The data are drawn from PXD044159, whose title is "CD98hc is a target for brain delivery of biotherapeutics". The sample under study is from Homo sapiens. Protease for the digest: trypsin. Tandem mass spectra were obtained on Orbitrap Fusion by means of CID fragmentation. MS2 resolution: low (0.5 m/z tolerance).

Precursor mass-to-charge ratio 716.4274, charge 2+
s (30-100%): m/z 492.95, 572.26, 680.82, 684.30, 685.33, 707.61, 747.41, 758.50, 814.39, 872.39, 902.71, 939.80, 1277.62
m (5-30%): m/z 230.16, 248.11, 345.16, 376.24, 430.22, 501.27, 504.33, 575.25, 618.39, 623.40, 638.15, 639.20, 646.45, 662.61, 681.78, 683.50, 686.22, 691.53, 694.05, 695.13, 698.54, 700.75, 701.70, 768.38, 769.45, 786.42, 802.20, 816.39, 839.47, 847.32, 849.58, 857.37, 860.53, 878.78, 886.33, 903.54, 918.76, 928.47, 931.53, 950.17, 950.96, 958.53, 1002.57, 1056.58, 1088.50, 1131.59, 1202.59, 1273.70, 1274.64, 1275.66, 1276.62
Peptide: [TMT6plex]-AEAALTAAQK[TMT6plex] (0.90)
Calculated monoisotopic mass: 1430.8499 Da; Bond coverage: 9 of 9; Residues whose order the peaks leave open: none
Peak assignments: {"y_1": 376.24, "b_2": 430.22, "y_8-H2O(2+)": 492.95, "b_3": 501.27, "y_2": 504.33, "b_4": 572.26, "y_3": 575.25, "y_4": 646.45, "b_5": 685.33, "b_5 isotope": 686.22, "precursor-H2O(2+)": 707.61, "y_5": 747.41, "b_6-H2O": 768.38, "b_6": 786.42, "b_7-H2O": 839.47, "b_7": 857.37, "y_6": 860.53, "b_8": 928.47, "y_7": 931.53, "y_8": 1002.57, "b_9": 1056.58, "y_9": 1131.59}